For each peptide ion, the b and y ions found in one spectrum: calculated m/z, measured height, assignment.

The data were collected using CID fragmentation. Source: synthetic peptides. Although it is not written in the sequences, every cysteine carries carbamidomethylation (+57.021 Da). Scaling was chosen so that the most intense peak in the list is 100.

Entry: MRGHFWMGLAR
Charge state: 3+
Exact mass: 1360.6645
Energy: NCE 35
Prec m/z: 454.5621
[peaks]
{1003.439, 1} [b(8)+]
{946.417, 1} [b(7)+]
{880.450, 2} [y(7)+]
{815.377, 4} [b(6)+]
{733.381, 26} [y(6)+]
{629.298, 33} [b(5)+]
{615.819, 2} [y(10)++]
{594.284, 5} [b(10)++]
{558.765, 5} [b(9)++]
{547.302, 100} [y(5)+]
{537.769, 1} [y(9)++]
{509.258, 1} [y(8)++]
{502.223, 12} [b(8)++]
{482.229, 54} [b(4)+]
{473.712, 27} [b(7)++]
{440.729, 14} [y(7)++]
{416.262, 74} [y(4)+]
{408.192, 70} [b(6)++]
{367.194, 8} [y(6)++]
{359.240, 8} [y(3)+]
{345.170, 1} [b(3)+]
{315.152, 14} [b(5)++]
{288.149, 2} [b(2)+]
{274.155, 3} [y(5)++]
{246.156, 3} [y(2)+]
{241.618, 3} [b(4)++]
{208.634, 1} [y(4)++]
{180.124, 1} [y(3)++]
{175.119, 5} [y(1)+]
{173.089, 1} [b(3)++]
{144.578, 1} [b(2)++]
END

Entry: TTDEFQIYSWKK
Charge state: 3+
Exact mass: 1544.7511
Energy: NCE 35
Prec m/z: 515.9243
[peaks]
{1099.594, 1} [y(8)+]
{998.447, 1} [b(8)+]
{952.525, 1} [y(7)+]
{835.383, 1} [b(7)+]
{824.466, 1} [y(6)+]
{722.859, 18} [y(11)++]
{711.382, 4} [y(5)+]
{700.330, 1} [b(11)++]
{672.335, 100} [y(10)++]
{614.822, 4} [y(9)++]
{594.241, 1} [b(5)+]
{550.300, 4} [y(8)++]
{548.319, 2} [y(4)+]
{476.766, 1} [y(7)++]
{461.287, 1} [y(3)+]
{447.172, 4} [b(4)+]
{412.737, 2} [y(6)++]
{356.195, 2} [y(5)++]
{318.130, 1} [b(3)+]
{275.208, 1} [y(2)+]
{274.663, 1} [y(4)++]
{231.147, 1} [y(3)++]
{203.103, 5} [b(2)+]
{147.113, 1} [y(1)+]
END

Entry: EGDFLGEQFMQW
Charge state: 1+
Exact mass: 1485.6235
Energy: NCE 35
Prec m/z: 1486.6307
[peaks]
{1357.588, 2} [y(11)+]
{1300.567, 4} [y(10)+]
{1282.541, 100} [b(11)+]
{1185.540, 10} [y(9)+]
{1154.482, 46} [b(10)+]
{1038.471, 11} [y(8)+]
{1023.442, 29} [b(9)+]
{925.387, 14} [y(7)+]
{876.373, 18} [b(8)+]
{868.366, 2} [y(6)+]
{748.315, 6} [b(7)+]
{739.323, 11} [y(5)+]
{619.272, 1} [b(6)+]
{611.265, 2} [y(4)+]
{562.251, 2} [b(5)+]
{464.196, 1} [y(3)+]
{449.167, 1} [b(4)+]
END

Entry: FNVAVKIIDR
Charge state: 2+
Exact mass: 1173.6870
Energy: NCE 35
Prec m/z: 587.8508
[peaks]
{1027.626, 1} [y(9)+]
{1000.583, 29} [b(9)+]
{913.583, 27} [y(8)+]
{885.556, 4} [b(8)+]
{814.515, 100} [y(7)+]
{772.472, 11} [b(7)+]
{743.477, 63} [y(6)+]
{659.388, 3} [b(6)+]
{644.409, 95} [y(5)+]
{531.293, 20} [b(5)+]
{516.314, 51} [y(4)+]
{514.317, 37} [y(9)++]
{500.795, 1} [b(9)++]
{457.295, 52} [y(8)++]
{443.281, 1} [b(8)++]
{432.224, 26} [b(4)+]
{407.761, 10} [y(7)++]
{403.230, 24} [y(3)+]
{372.242, 4} [y(6)++]
{361.187, 30} [b(3)+]
{330.197, 1} [b(6)++]
{322.708, 2} [y(5)++]
{290.146, 7} [y(2)+]
{262.119, 64} [b(2)+]
{175.119, 12} [y(1)+]
END